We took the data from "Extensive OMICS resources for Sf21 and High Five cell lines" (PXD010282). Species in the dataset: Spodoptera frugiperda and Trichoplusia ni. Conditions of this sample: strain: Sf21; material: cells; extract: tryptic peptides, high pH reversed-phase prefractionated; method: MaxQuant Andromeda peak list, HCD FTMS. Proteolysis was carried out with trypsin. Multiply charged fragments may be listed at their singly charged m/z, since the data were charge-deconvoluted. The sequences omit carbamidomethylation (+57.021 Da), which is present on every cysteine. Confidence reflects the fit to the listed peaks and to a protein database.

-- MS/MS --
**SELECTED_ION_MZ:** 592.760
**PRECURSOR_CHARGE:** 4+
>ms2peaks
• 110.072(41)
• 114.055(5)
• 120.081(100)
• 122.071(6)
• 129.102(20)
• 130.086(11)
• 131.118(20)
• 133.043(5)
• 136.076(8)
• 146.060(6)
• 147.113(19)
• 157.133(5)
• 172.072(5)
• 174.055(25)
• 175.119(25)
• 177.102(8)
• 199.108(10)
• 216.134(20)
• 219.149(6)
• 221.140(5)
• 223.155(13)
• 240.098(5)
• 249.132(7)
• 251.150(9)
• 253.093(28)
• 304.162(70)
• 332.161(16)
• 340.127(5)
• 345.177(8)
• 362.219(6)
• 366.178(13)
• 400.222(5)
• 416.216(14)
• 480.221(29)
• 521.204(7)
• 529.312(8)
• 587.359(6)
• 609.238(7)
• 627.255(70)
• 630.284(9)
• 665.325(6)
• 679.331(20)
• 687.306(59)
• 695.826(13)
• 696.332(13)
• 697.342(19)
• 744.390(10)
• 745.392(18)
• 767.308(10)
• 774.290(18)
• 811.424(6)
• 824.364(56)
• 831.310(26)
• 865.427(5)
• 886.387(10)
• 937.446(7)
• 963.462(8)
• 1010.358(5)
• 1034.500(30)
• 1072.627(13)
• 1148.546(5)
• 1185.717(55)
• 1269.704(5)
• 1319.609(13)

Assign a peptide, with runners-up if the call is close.
DHINM(ox)M(ox)GFAGNNPLHGPNDER - 99%

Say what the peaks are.
110.072 imm. H, 120.081 imm. F, 172.072 int GN, 175.119 y1, 223.155 int HI-CO, 251.150 int HI, 253.093 b2, 304.162 y2, 366.178 b3, 480.221 b4, 627.255 b5, 630.284 y5, 687.306 y6, 695.826 y13²⁺, 696.332 y13²⁺ M+1, 774.290 b6, 824.364 y7, 831.310 b7, 937.446 y8, 1034.500 y9, 1148.546 y10, 1319.609 y12

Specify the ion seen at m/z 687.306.
The identity of the m/z 687.306 peak is y6: the last 6 residues (GPNDER), charge 1+.

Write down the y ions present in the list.
y1, y2, y5, y6, y7, y8, y9, y10, y12 and y13.